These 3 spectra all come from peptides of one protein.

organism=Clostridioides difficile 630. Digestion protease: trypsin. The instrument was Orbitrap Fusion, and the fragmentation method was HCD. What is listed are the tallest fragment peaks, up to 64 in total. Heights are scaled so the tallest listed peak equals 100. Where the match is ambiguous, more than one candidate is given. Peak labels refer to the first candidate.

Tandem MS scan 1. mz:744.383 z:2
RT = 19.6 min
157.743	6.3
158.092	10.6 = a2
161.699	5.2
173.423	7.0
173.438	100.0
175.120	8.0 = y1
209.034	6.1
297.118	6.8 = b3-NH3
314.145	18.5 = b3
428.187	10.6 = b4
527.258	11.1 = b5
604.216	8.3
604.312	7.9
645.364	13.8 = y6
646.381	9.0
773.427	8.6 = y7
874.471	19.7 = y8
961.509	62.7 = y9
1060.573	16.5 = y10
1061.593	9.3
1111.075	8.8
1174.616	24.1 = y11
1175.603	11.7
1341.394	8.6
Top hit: NAQNVSTQSAQIAR
Conf.: near certain, 99%

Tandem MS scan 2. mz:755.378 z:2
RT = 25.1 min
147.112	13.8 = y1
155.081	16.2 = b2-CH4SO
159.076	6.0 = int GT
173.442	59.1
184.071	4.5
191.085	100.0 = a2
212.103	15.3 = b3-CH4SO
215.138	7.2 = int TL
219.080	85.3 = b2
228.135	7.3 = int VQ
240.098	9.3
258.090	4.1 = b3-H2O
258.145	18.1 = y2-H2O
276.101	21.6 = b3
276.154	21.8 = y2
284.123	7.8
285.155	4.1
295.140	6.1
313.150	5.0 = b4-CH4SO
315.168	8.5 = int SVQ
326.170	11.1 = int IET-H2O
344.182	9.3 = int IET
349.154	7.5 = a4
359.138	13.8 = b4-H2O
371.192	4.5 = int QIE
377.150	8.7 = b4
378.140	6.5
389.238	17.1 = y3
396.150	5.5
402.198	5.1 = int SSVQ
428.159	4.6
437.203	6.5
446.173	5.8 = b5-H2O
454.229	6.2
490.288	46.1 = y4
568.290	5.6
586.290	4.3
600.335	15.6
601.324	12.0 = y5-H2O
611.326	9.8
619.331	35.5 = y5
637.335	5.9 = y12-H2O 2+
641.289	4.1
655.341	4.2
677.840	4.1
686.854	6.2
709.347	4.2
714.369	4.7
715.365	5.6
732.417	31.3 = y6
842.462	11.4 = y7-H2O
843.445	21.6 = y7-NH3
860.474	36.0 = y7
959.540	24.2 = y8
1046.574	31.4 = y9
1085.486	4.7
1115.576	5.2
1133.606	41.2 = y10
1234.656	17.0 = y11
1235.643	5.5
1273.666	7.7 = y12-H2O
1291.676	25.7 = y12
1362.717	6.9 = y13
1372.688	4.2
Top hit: M(+15.99)AGTSSVQIETLEK
Conf.: near certain, 99%

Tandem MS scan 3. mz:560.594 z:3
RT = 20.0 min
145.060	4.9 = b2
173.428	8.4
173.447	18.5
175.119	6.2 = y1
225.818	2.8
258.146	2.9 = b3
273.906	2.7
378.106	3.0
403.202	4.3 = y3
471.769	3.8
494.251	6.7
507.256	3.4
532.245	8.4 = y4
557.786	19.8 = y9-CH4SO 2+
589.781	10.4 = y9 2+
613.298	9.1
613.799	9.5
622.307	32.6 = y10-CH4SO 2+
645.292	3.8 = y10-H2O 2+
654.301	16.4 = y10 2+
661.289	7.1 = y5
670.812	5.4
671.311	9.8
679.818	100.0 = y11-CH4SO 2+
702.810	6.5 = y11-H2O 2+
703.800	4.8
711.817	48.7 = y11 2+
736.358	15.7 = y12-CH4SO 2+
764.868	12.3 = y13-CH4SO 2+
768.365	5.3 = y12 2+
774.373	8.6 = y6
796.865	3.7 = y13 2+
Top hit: SGIDETM(+15.99)RIEENNR
Conf.: near certain, 99%

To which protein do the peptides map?
Tellurite associated resistance protein (CD630_16390, Q186J3).

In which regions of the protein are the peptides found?
NAQNVSTQSAQIAR (310-323), MAGTSSVQIETLEK (324-337), SGIDETMRIEENNR (344-357).

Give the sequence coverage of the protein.
42 of 378 residues (11%).